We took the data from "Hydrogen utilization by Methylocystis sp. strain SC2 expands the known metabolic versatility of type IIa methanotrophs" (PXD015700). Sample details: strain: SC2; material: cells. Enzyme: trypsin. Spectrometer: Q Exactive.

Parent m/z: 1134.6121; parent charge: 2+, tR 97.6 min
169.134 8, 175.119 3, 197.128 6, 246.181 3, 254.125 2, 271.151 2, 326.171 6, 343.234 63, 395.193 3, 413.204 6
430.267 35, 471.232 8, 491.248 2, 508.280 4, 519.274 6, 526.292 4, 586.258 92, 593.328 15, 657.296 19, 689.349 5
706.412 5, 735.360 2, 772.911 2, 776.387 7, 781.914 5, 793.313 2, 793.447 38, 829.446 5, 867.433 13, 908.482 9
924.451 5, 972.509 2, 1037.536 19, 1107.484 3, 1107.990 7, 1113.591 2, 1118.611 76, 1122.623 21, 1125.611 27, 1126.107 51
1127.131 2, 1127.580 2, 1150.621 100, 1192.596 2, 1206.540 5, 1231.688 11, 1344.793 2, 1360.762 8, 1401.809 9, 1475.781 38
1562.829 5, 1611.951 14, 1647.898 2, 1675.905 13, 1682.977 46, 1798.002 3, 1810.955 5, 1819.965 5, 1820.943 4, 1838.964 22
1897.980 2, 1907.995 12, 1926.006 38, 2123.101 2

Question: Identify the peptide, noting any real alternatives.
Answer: NRAEDAPIGLIPIDSLYSPVK
Posterior probability: 0.99

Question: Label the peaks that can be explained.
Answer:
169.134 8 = internal-PV-CO, 175.119 3 = unknown, 197.128 6 = internal-PV, 246.181 3 = y2, 254.125 2 = b2-NH3, 271.151 2 = b2, 326.171 6 = internal-PID, 343.234 63 = y3, 395.193 3 = unknown, 413.204 6 = internal-PIDS
430.267 35 = y4, 471.232 8 = b4, 491.248 2 = unknown, 508.280 4 = unknown, 519.274 6 = b10^2+, 526.292 4 = internal-PIDSL, 586.258 92 = b5, 593.328 15 = y5, 657.296 19 = b6, 689.349 5 = internal-PIDSLY
706.412 5 = y6, 735.360 2 = unknown, 772.911 2 = b15-H2O^2+, 776.387 7 = unknown, 781.914 5 = b15^2+, 793.313 2 = unknown, 793.447 38 = y7, 829.446 5 = b16-H2O^2+, 867.433 13 = b8, 908.482 9 = y8
924.451 5 = b9, 972.509 2 = unknown, 1037.536 19 = b10, 1107.484 3 = unknown, 1107.990 7 = unknown, 1113.591 2 = unknown, 1118.611 76 = y10, 1122.623 21 = a11, 1125.611 27 = precursor-H2O^2+, 1126.107 51 = precursor-NH3^2+
1127.131 2 = unknown, 1127.580 2 = unknown, 1150.621 100 = b11, 1192.596 2 = unknown, 1206.540 5 = unknown, 1231.688 11 = y11, 1344.793 2 = y12, 1360.762 8 = b13, 1401.809 9 = y13, 1475.781 38 = b14
1562.829 5 = b15, 1611.951 14 = y15, 1647.898 2 = unknown, 1675.905 13 = b16, 1682.977 46 = y16, 1798.002 3 = y17, 1810.955 5 = unknown, 1819.965 5 = unknown, 1820.943 4 = b17-H2O, 1838.964 22 = b17
1897.980 2 = unknown, 1907.995 12 = b18-H2O, 1926.006 38 = b18, 2123.101 2 = unknown